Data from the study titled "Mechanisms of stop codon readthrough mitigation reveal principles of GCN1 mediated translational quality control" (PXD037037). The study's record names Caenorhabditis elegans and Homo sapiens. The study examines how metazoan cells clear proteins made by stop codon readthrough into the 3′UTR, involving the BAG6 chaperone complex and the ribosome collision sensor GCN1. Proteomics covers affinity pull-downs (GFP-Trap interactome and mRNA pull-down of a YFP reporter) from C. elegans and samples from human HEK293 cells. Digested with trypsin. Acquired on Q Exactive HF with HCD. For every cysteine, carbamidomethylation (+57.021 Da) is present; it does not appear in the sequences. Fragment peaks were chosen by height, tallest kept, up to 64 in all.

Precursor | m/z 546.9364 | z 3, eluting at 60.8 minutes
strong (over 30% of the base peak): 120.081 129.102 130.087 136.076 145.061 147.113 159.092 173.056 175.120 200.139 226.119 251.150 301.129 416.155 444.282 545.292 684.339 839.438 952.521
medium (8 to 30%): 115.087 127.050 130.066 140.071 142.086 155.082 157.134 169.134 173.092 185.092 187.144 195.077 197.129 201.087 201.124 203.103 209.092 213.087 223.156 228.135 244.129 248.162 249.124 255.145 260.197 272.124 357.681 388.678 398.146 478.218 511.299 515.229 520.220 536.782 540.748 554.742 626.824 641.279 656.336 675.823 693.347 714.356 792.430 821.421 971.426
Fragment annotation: 147.113: y1 | 260.197: y2 | 511.299: y4 | 839.438: y7 | 952.521: y8 | 545.292: y9++ | 626.824: y10++ | 684.339: y11++ | 173.056: b2 | 272.124: b3 | 129.102: y1-H2O | 130.087: y1-NH3 | 821.421: y7-H2O | 536.782: y9-NH3++ | 675.823: y11-NH3++ | 145.061: a2 | 244.129: a3 | 416.155: int DYH | 515.229: int VDYH | 136.076: imm(Y)
Match: DGVDYHIEQANHLK (99%)
Formula: C71H107N21O24; Precursor error: +4.6 ppm; Bond coverage: 9 of 13; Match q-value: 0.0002; Measured neutral mass: 1637.787 Da; Residues the ladder does not order: D1-G2, E8-A10, N11-H12